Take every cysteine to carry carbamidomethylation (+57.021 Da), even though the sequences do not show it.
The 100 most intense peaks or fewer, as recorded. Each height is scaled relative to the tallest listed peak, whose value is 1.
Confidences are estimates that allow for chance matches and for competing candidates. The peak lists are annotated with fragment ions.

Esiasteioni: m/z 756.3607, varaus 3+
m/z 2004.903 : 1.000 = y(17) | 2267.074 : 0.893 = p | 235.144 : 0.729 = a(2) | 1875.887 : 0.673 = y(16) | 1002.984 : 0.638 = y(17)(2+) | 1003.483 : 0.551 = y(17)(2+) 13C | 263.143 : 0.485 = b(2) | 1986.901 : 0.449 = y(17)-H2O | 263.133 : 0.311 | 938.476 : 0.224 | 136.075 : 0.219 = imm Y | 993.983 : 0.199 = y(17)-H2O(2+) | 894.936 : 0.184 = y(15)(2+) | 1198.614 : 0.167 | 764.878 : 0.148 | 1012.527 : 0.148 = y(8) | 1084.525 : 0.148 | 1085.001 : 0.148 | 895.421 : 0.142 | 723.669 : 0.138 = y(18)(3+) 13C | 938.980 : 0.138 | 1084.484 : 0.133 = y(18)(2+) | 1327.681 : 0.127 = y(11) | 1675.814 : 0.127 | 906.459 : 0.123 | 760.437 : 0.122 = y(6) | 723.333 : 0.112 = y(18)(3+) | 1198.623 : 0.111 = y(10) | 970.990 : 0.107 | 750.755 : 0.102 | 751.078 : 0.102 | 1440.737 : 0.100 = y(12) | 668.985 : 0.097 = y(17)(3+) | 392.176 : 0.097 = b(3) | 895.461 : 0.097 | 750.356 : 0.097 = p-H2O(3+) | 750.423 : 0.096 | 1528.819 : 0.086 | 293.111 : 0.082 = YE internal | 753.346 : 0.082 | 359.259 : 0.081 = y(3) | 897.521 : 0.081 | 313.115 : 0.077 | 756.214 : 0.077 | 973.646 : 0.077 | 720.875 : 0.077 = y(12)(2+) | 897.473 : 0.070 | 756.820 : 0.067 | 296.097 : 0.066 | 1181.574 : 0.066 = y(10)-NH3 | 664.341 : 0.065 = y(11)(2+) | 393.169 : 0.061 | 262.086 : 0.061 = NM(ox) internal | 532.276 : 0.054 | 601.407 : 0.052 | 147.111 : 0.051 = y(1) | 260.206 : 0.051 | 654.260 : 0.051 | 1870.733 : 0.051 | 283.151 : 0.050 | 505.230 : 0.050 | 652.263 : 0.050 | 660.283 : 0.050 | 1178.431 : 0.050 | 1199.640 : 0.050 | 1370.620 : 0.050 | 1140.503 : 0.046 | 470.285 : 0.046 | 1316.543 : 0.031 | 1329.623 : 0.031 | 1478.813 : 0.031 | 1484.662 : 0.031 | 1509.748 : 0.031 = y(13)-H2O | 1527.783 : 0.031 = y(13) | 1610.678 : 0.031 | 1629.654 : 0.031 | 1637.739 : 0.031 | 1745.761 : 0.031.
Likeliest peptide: VYESNM(ox)SLESVDHCLQVIK
Match confidence: confident
Runners-up: -
Mods: oxidation on M6; Molecular formula: C96H155N25O34S2; Monoisotopic mass: 2266.0610 Da; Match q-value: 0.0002; Protein's organism: Fasciola hepatica; Measured neutral mass: 2266.060 Da

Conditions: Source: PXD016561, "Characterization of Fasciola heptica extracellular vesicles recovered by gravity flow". Sampled organism(s): Fasciola hepatica. Sample details: material: extracellular vesicles from excretory-secretory products; time: adult stage, 5 h culture; extract: gravity flow dialysis isolation. Proteins were digested with trypsin.